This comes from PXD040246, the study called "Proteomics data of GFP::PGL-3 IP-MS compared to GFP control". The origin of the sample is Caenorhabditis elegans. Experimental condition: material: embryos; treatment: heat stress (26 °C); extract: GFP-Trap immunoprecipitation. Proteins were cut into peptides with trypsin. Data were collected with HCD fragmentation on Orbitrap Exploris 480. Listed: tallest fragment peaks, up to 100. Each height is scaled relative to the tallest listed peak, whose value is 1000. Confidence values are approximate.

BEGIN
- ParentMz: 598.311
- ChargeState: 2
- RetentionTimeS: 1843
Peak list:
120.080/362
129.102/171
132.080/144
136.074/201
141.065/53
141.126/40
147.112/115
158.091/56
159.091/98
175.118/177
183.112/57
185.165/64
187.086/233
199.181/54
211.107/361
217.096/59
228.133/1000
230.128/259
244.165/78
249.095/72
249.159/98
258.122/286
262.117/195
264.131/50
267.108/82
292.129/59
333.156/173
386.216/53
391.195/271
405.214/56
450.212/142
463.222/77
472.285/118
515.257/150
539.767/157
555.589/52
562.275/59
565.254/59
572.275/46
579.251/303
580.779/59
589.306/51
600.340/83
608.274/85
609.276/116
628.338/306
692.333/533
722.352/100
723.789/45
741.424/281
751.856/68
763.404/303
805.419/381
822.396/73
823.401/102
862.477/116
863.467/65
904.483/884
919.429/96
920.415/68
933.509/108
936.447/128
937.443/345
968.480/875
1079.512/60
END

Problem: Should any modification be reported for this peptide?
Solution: Yes. Mods: oxidation on M8.

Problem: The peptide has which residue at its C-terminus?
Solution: Arginine, symbol R.

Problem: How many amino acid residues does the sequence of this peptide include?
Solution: 9 residues.

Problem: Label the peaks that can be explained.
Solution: 136.074 is Y immonium, 158.091 is y1-NH3, 175.118 is y1, 211.107 is b2-NH3, 228.133 is b2, 264.131 is int QY-CO, 292.129 is int QY, 391.195 is b3, 405.214 is int QYL, 450.212 is y3, 515.257 is y4-CH4SO, 539.767 is y8-H2O^2, 579.251 is y4, 589.306 is p-H2O^2, 600.340 is b5-NH3, 628.338 is y5-CH4SO, 692.333 is y5, 741.424 is y6-CH4SO, 805.419 is y6, 904.483 is y7-CH4SO, 968.480 is y7, 1079.512 is y8-NH3

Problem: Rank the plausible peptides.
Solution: {"VQYLLEQM(ox)R": "very strong, 99%"}

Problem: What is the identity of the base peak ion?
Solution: m/z 228.133 is assigned as b2, that is, the first 2 residues (VQ), charge 1+.

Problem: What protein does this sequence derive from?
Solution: PCI domain-containing protein (rpn-5, Q19324), residues 205 to 213.

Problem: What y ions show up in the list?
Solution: y1, y3, y4, y5, y6 and y7.